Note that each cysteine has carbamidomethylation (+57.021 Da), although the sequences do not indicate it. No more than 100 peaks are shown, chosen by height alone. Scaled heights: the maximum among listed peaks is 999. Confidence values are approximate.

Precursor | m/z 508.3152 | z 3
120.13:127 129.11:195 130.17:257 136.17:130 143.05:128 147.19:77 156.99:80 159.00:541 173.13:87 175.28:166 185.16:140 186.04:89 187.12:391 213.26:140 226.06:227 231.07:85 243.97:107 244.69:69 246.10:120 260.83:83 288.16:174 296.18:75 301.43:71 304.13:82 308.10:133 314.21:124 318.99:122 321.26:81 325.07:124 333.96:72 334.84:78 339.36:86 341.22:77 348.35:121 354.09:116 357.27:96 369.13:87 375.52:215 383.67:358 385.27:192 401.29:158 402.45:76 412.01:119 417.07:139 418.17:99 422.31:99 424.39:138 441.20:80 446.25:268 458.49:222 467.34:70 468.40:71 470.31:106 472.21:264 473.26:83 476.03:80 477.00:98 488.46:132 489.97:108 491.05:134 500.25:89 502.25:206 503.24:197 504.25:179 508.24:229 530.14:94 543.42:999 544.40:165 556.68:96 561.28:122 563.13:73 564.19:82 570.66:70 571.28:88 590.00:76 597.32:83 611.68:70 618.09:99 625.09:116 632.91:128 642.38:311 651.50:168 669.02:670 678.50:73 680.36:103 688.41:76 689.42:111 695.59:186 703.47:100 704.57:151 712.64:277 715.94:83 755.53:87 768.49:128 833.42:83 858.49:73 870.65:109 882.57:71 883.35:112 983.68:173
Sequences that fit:
#1 VSPQKLN(deam)LVAALIR, 95%
Molecular formula: C69H123N19O19 | Monoisotopic mass: 1521.9243 Da | Precursor mass error: -0.3 ppm | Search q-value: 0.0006 | Protein match: Large ribosomal subunit protein uL22 (rplV, A9W4Q6) | Taxon: Methylorubrum extorquens | Neutral mass: 1521.924 Da
Labelled peaks: [(543.42, "y5"), (669.02, "y12^2+"), (159.00, "a2"), (187.12, "b2"), (642.38, "y6"), (712.64, "y13^2+"), (472.21, "y4"), (288.16, "y2"), (983.68, "y9"), (175.28, "y1"), (544.40, "y5 isotope"), (401.29, "y3"), (491.05, "b9^2+"), (768.49, "b7"), (870.65, "y8"), (556.68, "y10^2+"), (755.53, "y7"), (473.26, "y4 isotope"), (441.20, "b8^2+")]

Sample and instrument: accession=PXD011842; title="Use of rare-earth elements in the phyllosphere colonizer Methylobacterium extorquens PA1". Biological source: Methylorubrum extorquens PA1. Experimental condition: strain: PA1; material: bacterial cells. The digestion used trypsin. How were the spectra acquired? On Orbitrap Fusion, using HCD. MS2 resolution: low (0.5 m/z tolerance).